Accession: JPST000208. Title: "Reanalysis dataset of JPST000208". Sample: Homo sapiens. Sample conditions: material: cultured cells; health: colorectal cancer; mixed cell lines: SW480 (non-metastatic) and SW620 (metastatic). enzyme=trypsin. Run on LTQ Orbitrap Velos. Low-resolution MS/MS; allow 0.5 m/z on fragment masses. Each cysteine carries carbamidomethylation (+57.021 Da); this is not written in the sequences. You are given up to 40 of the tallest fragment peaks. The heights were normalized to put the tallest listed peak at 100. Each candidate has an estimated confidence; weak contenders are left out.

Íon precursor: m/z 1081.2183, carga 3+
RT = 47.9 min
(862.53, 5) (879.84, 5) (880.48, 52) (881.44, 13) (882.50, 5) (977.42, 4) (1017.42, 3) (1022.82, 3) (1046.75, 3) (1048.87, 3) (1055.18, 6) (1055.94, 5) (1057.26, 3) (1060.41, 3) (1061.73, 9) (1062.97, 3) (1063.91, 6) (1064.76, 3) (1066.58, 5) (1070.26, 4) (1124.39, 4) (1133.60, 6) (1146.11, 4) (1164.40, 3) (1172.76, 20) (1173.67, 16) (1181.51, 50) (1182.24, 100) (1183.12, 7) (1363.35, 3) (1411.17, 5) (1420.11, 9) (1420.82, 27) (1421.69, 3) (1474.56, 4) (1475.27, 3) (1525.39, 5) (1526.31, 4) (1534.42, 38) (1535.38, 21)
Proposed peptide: HRTQKEIEQEAAVELSQLRDPQHDLDR
Assignment confidence: high
Mods: none
Theoretical neutral mass: 3240.6236 Da
Bond coverage: 4 of 26
Protein match: Cytochrome b-c1 complex subunit Rieske, mitochondrial (UQCRFS1, P47985)
Location: 178-204
Taxon: Homo sapiens
Identified fragments: 880.48 y7, 1124.39 b19++, 1181.51 b20++ +D, 1420.11 b24++, 1534.42 b26++ +LD, 977.42 y8-H2O, 1172.76 b20-H2O++, 881.44 y7 iso1